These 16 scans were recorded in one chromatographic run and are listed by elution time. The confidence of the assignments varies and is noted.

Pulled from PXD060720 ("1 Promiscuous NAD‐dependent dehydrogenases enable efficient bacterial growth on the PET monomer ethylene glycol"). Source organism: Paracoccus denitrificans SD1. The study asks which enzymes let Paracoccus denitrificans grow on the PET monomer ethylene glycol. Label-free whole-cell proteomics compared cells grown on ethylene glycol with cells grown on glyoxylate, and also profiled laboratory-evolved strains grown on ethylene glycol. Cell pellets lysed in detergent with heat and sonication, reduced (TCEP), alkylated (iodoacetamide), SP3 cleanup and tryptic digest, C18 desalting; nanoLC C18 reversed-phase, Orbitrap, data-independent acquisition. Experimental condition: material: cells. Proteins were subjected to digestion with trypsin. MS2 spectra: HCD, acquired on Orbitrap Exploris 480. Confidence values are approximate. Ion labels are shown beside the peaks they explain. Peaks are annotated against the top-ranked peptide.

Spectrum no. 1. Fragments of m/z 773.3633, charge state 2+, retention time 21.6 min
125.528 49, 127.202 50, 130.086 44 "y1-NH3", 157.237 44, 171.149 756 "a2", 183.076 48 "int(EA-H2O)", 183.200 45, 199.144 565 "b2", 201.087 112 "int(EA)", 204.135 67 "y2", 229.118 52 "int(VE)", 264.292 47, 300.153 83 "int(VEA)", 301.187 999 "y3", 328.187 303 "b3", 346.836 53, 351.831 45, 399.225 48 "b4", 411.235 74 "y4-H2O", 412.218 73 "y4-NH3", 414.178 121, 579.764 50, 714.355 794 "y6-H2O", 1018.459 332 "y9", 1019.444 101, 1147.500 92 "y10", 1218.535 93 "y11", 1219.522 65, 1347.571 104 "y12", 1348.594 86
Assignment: VVEAEGDNW(ox)TQPGK
Confidence in the match: outside chance
Precursor neutral mass: 1544.712 Da

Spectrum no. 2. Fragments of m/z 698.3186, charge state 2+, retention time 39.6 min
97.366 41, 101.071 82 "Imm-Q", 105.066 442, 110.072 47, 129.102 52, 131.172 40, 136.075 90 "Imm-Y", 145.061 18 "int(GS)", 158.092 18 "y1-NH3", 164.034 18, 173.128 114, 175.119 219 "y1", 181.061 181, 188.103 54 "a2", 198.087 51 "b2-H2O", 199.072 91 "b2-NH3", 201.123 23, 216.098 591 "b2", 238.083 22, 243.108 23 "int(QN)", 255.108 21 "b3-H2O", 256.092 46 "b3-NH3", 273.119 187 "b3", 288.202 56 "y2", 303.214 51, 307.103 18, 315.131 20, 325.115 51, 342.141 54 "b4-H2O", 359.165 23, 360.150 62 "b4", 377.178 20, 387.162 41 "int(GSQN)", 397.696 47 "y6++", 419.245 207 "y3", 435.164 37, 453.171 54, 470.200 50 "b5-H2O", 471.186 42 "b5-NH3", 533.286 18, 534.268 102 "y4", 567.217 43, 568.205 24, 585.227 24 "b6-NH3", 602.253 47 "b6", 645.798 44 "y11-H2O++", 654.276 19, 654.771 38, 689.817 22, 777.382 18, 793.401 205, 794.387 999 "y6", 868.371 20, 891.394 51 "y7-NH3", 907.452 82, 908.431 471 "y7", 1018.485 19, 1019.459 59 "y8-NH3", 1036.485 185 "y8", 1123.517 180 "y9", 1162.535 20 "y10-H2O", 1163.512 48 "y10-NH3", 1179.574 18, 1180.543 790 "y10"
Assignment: SQGSQNPYN(deam)MIR
Confidence in the match: secure
Calculated monoisotopic mass: 1394.6249 Da
Intensity explained: 74%
From protein: Small ribosomal subunit protein uS5 (rpsE, A1B044)
Precursor neutral mass: 1394.623 Da

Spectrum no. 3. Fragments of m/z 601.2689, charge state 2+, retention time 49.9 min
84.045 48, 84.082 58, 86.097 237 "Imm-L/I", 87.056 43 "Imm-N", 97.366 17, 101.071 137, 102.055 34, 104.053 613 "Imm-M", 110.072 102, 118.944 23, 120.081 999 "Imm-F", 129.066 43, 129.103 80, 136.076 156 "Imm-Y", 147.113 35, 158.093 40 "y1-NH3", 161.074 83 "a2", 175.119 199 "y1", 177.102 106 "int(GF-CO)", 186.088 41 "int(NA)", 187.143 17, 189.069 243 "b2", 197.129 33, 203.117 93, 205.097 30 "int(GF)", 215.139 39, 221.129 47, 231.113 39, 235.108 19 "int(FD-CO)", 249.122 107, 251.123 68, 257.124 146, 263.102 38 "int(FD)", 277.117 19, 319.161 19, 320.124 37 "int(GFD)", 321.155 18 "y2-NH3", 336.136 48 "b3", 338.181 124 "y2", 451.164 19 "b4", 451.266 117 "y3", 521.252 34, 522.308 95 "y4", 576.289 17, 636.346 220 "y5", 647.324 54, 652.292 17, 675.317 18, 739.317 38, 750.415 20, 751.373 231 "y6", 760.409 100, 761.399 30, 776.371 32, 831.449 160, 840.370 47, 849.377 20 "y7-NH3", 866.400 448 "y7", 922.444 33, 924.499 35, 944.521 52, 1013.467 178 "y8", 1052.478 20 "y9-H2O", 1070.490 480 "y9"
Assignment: MGFDN(deam)NALYR
Confidence in the match: secure
Calculated monoisotopic mass: 1200.5234 Da
Intensity explained: 72%
From protein: Succinate--CoA ligase [ADP-forming] subunit beta (sucC, A1AZH7)
Precursor neutral mass: 1200.523 Da

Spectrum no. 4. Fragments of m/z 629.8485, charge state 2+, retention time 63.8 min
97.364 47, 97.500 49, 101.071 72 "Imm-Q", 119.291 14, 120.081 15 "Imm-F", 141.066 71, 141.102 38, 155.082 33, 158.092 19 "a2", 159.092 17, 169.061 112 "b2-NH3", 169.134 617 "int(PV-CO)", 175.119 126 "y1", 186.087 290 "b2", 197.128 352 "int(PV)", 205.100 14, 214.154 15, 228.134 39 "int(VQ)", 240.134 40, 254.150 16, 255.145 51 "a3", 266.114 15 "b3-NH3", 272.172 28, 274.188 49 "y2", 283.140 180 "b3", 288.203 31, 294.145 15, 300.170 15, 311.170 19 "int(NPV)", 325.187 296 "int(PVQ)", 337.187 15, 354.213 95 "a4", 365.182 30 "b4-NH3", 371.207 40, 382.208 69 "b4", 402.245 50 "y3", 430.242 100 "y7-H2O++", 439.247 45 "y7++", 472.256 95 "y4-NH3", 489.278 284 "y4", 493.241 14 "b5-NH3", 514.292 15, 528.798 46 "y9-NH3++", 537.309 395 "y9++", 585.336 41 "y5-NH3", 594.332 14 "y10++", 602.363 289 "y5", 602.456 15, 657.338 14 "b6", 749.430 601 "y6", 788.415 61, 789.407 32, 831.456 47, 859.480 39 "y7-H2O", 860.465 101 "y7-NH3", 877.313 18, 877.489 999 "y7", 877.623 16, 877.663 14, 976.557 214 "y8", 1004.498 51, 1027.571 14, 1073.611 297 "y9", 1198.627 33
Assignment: ANPVQFISQVR
Confidence in the match: secure
Calculated monoisotopic mass: 1257.6830 Da
Intensity explained: 88%
From protein: Protein translocase subunit SecE (secE, A1B009)
Precursor neutral mass: 1257.682 Da
Termini: one end was not made by the enzyme

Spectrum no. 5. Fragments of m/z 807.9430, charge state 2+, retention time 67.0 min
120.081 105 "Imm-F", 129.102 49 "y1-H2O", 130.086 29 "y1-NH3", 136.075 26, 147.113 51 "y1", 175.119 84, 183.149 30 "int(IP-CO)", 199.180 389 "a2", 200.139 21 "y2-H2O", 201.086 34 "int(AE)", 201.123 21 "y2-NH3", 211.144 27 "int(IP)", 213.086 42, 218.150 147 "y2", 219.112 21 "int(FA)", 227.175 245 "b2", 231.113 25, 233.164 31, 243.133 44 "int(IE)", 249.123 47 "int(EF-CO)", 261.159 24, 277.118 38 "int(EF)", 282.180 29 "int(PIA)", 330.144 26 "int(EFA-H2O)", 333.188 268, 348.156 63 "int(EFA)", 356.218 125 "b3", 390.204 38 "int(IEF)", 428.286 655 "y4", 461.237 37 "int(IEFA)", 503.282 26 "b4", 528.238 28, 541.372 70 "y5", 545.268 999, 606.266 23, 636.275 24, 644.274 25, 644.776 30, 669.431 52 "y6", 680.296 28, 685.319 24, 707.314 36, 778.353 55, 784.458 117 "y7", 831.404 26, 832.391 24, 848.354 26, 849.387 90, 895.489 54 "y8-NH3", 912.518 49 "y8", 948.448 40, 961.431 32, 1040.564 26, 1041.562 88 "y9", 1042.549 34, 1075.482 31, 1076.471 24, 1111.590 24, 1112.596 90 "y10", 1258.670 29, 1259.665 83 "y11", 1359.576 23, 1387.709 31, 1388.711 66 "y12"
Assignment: LIEFAEQN(deam)QIPIAK
Confidence in the match: secure
Calculated monoisotopic mass: 1613.8665 Da
Intensity explained: 57%
From protein: Argininosuccinate synthase (argG, A1AZB7)
Precursor neutral mass: 1613.871 Da

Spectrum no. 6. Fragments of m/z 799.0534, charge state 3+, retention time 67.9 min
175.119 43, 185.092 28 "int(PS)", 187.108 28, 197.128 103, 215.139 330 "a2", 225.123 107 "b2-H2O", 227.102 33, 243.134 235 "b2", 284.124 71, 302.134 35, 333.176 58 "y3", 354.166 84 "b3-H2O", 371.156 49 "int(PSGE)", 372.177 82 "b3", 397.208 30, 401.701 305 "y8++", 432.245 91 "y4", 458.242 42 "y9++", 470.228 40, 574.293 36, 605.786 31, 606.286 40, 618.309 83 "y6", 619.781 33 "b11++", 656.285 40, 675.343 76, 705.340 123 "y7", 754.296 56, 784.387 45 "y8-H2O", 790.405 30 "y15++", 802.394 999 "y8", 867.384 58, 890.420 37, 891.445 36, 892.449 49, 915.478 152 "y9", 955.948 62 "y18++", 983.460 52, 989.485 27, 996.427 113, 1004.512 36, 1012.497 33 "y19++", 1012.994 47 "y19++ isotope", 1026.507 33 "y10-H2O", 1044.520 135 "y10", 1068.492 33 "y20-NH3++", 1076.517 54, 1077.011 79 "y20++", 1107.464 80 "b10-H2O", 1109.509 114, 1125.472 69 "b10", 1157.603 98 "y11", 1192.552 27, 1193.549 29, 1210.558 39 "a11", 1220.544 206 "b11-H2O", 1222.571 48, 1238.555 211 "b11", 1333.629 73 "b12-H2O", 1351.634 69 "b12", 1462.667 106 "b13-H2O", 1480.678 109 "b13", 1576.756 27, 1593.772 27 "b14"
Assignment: ELELSDEHN(deam)GIIELPSGEVGEK
Confidence in the match: probable
Calculated monoisotopic mass: 2394.1438 Da
Intensity explained: 76%
From protein: Phenylalanine--tRNA ligase beta subunit (pheT, A1B4B0)
Precursor neutral mass: 2394.138 Da

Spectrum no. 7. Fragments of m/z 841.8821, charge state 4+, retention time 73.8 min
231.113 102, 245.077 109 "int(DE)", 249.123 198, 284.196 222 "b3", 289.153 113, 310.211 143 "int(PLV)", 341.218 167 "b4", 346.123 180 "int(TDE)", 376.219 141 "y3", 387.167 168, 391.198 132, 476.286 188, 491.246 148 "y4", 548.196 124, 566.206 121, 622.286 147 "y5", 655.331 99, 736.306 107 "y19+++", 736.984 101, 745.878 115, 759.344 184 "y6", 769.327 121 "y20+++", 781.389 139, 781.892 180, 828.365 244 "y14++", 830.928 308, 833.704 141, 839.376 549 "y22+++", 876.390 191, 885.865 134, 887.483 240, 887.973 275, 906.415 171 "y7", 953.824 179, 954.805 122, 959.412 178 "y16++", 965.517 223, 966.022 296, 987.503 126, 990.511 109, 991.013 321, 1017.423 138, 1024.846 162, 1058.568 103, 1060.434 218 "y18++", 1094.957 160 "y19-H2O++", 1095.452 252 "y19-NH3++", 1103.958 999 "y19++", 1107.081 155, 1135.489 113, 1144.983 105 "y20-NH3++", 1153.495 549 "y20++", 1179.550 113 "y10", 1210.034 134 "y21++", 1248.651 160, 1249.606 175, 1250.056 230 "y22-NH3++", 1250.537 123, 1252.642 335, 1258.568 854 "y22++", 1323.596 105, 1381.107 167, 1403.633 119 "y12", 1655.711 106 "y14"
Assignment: GILGYTDEPLVSSDFN(deam)HDSHSSVFHMDQTK
Confidence in the match: secure
Calculated monoisotopic mass: 3363.4990 Da
Intensity explained: 52%
From protein: Glyceraldehyde-3-phosphate dehydrogenase (Pden_4465, A1BAI5)
Precursor neutral mass: 3363.499 Da

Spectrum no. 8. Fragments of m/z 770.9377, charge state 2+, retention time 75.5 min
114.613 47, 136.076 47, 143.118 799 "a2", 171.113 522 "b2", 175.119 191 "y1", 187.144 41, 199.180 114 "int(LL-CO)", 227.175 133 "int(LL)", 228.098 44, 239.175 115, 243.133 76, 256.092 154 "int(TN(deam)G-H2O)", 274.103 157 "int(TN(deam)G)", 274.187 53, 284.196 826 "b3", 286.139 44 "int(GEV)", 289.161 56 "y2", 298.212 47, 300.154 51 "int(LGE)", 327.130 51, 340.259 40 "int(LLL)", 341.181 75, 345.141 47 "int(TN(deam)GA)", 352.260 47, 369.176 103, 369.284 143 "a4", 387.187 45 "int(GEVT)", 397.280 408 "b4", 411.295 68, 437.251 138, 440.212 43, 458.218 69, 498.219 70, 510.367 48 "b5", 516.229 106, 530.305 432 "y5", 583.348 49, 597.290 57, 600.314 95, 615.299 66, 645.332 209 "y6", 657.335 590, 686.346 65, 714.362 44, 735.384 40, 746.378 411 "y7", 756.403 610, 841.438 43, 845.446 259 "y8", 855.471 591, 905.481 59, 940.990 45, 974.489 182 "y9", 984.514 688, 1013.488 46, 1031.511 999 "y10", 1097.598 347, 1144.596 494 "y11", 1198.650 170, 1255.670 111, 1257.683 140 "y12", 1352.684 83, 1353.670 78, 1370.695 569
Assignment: AVLLLGEVTN(deam)GALNR
Confidence in the match: secure
Calculated monoisotopic mass: 1539.8621 Da
Intensity explained: 55%
From protein: Electron transfer flavoprotein subunit alpha (etfA, P38974)
Precursor neutral mass: 1539.861 Da

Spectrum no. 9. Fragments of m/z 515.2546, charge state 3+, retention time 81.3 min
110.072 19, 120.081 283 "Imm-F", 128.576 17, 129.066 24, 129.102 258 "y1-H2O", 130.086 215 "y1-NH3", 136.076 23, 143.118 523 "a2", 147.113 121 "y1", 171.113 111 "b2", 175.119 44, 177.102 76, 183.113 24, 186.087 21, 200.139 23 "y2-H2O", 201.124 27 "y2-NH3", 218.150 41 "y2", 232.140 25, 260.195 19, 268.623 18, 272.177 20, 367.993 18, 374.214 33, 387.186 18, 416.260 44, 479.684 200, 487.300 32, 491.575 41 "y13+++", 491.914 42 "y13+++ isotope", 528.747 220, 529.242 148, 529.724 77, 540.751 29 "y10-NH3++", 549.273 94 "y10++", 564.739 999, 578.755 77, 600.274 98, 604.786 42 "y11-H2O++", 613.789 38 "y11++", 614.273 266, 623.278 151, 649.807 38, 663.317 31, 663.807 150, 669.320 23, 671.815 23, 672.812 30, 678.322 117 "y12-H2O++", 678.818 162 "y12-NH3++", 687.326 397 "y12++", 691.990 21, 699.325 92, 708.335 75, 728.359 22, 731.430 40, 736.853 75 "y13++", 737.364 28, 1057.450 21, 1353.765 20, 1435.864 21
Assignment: AVFEMLGVQDVVAK plus a calcium ion in place of two protons (+37.947 Da), site not determined
Confidence in the match: uncertain
Precursor neutral mass: 1542.742 Da

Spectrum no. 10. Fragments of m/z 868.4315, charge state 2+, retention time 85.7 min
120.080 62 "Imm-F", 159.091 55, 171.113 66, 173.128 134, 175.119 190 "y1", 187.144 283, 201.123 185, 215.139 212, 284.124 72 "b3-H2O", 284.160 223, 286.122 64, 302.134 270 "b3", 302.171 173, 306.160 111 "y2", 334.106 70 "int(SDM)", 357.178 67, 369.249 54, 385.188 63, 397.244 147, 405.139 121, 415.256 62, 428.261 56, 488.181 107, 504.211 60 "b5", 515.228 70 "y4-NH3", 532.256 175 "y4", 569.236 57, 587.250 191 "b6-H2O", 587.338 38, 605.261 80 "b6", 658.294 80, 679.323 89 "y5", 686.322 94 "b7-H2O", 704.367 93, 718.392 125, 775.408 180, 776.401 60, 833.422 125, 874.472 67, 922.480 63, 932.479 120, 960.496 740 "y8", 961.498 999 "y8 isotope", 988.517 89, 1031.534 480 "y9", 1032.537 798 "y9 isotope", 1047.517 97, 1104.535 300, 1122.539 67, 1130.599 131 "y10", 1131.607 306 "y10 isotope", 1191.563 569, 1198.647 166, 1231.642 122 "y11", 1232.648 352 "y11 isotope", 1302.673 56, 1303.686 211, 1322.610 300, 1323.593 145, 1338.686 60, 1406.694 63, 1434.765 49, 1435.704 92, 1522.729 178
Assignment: VSDMATVAPALFPEMR isolated at M+1
Confidence in the match: secure
Calculated monoisotopic mass: 1733.8481 Da
Intensity explained: 50%
From protein: TRAP C4-dicarboxylate transport system permease DctM subunit (Pden_4816, A1BBI3)
Precursor neutral mass: 1734.848 Da (M+1 peak)

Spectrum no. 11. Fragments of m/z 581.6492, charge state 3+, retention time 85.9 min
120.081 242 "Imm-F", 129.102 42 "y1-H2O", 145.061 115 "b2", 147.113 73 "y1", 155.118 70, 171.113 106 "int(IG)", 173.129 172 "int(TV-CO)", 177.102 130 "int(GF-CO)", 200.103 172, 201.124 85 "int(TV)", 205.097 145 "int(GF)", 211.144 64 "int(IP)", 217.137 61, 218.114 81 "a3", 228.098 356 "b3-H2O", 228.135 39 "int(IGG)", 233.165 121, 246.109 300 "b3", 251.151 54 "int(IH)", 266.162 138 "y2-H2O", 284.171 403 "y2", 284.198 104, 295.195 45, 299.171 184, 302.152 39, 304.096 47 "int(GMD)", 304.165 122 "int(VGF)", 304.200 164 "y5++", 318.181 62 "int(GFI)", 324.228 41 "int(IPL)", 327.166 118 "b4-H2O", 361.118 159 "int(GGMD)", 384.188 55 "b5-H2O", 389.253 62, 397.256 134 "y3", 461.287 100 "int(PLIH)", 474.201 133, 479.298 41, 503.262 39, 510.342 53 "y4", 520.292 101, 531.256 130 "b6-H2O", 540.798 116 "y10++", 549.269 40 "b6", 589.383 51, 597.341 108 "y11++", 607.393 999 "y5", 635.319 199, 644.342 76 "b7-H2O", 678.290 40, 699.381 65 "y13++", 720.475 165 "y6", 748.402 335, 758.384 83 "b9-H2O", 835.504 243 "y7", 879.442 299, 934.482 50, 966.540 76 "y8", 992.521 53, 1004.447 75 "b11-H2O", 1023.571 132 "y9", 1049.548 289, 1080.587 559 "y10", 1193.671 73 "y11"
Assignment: SGTVGFIGGMDIPLIHK isolated at M+1
Confidence in the match: secure
Calculated monoisotopic mass: 1740.9233 Da
Intensity explained: 72%
From protein: Nucleoside-binding protein (Pden_0528, A1AZE6)
Precursor neutral mass: 1741.926 Da (M+1 peak)

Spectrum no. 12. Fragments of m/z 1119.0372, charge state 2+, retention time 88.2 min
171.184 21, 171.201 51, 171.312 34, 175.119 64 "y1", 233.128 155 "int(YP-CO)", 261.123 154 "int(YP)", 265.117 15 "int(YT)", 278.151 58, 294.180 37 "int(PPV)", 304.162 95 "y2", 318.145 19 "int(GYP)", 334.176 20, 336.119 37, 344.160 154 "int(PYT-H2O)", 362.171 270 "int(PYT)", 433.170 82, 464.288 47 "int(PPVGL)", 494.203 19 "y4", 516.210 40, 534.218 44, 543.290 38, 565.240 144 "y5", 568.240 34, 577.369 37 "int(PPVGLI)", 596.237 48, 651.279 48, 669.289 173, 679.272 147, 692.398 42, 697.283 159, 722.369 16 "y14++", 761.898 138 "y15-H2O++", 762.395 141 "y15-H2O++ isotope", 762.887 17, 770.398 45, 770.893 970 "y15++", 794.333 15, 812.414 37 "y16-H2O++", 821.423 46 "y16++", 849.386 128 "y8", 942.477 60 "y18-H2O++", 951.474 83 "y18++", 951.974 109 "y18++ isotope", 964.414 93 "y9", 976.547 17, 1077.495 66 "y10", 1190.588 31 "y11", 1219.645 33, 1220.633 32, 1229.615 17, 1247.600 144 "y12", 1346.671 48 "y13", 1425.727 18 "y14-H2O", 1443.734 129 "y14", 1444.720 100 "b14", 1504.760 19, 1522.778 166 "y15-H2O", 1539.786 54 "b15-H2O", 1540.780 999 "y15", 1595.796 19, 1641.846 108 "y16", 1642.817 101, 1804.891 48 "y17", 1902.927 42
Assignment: NGYPYTPPVGLIN[+0.9840]GLNASCER isolated at M+1
Confidence in the match: favoured
Precursor neutral mass: 2236.060 Da (M+1 peak)

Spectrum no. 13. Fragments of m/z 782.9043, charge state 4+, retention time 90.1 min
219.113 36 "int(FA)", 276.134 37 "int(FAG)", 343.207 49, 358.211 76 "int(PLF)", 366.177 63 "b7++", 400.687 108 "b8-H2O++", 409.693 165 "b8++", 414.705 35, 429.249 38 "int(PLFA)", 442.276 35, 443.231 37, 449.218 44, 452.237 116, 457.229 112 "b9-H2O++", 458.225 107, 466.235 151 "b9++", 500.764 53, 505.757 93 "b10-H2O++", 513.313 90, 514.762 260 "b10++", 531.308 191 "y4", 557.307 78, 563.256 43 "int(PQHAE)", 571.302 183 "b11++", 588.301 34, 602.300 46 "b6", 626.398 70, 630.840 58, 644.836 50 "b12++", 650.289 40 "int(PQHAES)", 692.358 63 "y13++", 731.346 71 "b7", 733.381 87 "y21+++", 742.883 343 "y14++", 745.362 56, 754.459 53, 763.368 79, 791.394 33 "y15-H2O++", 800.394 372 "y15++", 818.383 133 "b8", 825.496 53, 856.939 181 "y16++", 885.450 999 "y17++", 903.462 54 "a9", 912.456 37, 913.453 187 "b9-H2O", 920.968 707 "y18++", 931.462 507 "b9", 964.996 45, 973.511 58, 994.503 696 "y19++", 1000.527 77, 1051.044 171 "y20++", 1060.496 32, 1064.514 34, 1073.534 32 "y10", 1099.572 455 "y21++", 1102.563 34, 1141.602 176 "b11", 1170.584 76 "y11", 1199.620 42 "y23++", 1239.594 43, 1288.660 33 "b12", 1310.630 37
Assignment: PAPQHAESLPLFAGLDTGRPSAPATDWLGR
Confidence in the match: secure
Calculated monoisotopic mass: 3127.5839 Da
Intensity explained: 83%
From protein: Putative transcriptional regulator, MerR family (Pden_1864, A1B367)
Precursor neutral mass: 3127.588 Da

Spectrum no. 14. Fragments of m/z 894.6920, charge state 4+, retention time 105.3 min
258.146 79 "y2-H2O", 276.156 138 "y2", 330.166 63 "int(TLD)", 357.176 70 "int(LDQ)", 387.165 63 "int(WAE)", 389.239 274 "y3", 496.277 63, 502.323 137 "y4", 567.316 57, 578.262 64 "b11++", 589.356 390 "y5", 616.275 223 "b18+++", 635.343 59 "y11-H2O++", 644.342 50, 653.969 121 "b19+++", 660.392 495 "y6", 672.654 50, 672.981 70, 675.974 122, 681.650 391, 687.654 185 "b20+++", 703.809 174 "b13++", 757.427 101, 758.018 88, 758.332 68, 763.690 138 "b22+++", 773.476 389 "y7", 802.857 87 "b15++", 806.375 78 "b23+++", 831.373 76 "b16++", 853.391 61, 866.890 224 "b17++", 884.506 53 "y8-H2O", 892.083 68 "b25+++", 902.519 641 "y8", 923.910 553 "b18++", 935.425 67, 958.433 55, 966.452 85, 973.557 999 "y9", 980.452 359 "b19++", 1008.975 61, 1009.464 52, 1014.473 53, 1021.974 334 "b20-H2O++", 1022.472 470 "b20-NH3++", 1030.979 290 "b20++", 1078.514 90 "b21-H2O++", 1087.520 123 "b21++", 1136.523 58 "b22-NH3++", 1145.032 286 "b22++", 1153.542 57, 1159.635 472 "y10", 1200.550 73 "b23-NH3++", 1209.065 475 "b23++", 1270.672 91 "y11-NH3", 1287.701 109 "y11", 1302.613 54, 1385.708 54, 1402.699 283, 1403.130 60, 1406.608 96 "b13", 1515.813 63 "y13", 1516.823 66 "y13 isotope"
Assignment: KGD[-18.0106]M[+15.9949]VLLHGCCHNPTGANLTLDQWAEIASILEK
Confidence in the match: outside chance
Precursor neutral mass: 3574.739 Da

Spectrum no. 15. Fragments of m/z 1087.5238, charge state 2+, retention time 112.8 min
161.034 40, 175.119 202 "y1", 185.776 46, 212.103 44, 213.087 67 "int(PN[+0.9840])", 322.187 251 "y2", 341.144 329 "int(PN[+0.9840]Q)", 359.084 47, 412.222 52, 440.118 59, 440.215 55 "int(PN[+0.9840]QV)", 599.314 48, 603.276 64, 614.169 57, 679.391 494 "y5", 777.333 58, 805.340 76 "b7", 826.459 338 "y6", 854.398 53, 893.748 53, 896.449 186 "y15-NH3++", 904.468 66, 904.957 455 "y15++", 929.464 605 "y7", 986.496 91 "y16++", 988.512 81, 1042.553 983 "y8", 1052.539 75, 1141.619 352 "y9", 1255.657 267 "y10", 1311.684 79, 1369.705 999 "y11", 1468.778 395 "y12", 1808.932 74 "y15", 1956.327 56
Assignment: SDYPN[+0.9840]QVNNVLCFPFIFR
Confidence in the match: probable
From protein: Malate dehydrogenase (Oxaloacetate-decarboxylating) (NADP(+))., Phosphate acetyltransferase (Pden_2224, A1B472)
Precursor neutral mass: 2173.033 Da

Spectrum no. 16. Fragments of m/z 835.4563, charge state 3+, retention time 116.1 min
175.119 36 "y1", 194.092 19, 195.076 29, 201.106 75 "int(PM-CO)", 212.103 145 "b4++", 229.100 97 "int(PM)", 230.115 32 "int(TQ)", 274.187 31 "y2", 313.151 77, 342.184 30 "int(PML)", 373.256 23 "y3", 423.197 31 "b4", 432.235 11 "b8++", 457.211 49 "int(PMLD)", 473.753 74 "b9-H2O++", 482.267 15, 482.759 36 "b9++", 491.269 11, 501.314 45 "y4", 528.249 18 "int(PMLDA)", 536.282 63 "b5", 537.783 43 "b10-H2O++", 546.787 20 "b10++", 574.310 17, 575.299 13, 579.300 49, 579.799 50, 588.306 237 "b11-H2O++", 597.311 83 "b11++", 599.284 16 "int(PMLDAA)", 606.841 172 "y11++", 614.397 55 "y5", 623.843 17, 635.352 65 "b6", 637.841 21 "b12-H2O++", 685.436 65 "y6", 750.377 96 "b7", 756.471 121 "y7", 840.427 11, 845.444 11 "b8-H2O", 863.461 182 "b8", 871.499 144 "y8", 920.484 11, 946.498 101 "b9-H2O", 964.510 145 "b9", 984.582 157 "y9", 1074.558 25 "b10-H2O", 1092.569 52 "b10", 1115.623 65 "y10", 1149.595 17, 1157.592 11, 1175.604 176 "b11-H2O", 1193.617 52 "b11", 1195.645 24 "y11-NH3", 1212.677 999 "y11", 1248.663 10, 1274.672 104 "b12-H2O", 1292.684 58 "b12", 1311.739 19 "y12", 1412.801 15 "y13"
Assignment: N(deam)GIHIVDLTQTVPMLDAALQVVR
Confidence in the match: secure
Calculated monoisotopic mass: 2503.3468 Da
Intensity explained: 92%
From protein: Small ribosomal subunit protein uS2 (rpsB, A1B8E9)
Precursor neutral mass: 2503.347 Da